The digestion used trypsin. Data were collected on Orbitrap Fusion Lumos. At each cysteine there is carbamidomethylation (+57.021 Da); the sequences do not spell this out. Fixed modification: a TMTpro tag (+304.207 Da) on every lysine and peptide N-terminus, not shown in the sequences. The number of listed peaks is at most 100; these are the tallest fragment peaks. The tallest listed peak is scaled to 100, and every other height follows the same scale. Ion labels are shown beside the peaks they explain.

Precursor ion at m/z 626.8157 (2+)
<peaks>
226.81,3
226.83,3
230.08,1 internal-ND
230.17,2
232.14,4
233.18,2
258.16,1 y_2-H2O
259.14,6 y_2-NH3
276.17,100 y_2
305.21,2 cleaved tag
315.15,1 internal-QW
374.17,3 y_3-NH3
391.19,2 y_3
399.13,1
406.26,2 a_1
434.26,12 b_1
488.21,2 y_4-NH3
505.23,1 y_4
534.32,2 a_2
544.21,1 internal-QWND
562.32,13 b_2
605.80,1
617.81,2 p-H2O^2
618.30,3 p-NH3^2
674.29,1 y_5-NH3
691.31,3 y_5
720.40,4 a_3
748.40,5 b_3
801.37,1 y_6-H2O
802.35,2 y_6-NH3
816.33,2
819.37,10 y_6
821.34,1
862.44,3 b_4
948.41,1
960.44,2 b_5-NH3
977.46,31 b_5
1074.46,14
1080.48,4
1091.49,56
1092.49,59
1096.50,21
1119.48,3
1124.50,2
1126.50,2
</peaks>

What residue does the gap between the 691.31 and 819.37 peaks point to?
Subtraction gives 128.06, which matches the residue mass of glutamine (Q) (128.06).

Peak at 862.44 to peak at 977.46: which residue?
The residue matching the gap of 115.02 is aspartate (D), residue mass 115.03.

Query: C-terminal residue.
Arginine, symbol R.

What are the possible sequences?
EQWNDTR
How sure: 99%